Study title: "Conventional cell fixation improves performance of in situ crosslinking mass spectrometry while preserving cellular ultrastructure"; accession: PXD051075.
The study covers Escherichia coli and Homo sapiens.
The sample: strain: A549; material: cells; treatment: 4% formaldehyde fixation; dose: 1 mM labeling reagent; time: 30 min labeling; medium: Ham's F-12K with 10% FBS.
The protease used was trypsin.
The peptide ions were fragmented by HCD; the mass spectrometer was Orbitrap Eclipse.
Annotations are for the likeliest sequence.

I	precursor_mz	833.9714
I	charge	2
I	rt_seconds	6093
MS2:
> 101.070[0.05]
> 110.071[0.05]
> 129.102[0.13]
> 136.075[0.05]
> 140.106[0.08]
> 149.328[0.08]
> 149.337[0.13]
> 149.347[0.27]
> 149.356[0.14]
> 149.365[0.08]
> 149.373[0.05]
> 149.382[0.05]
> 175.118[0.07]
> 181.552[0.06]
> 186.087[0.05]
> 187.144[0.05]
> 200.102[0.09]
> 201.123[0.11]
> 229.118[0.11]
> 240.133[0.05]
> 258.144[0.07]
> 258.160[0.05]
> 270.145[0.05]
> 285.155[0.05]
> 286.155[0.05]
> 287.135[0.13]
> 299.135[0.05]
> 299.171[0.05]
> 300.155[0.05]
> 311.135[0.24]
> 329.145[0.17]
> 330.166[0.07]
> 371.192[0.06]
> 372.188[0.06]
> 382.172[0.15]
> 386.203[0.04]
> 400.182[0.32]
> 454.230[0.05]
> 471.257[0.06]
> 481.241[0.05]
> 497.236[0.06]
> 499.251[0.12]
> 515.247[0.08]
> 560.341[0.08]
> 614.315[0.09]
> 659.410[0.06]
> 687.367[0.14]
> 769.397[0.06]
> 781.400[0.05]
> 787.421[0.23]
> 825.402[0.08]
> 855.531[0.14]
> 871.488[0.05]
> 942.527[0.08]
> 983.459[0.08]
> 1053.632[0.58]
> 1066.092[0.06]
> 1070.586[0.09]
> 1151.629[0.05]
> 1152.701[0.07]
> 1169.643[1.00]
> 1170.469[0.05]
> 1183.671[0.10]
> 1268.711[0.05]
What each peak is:
560.341,y4
659.410,y5
855.531,y7
1053.632,y9
1152.701,y10
229.118,b2
330.166,b3
515.247,b5
614.315,b6
129.102,y1-H2O
497.236,b5-H2O
201.123,a2
285.155,internal-GQV
287.135,internal-TGQ
386.203,internal-TGQV
101.070,immonium Q
Peptide candidates: {"DLTGQVPTPVVK[Propionyl]QTK": 0.85}
Error: -1.1 ppm
Bond coverage: 7 of 14
Organism: Homo sapiens
Precursor neutral mass: 1665.928 Da
Order not fixed by the main ion series: D1-L2, G4-Q5, P7-T8, P9-V10, K12-K15